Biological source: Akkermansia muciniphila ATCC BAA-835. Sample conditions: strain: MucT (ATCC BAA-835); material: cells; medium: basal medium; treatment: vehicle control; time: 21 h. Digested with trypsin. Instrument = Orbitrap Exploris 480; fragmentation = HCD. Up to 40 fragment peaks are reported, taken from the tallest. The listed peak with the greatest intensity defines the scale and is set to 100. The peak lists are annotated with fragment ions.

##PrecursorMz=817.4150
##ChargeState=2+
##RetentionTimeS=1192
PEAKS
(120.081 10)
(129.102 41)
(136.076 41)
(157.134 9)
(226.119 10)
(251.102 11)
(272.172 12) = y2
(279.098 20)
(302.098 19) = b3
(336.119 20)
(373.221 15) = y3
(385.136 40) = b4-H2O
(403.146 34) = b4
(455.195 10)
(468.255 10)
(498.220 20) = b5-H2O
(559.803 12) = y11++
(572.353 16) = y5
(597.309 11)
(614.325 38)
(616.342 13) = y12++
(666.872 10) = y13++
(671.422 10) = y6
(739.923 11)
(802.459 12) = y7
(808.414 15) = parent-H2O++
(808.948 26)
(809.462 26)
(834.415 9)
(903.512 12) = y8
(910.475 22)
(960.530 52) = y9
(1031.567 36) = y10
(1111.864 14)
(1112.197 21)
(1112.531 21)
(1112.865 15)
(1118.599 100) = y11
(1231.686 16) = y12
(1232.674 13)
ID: DGETISAGTMVAKTPR
Chance of being right: 0.99
Share of listed intensity explained: 52% | Bonds covered: 11 of 15 | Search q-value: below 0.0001 | Taxon: Akkermansia muciniphila | Order not shown by the fragments: D1-E3, A12-K13, P15-R16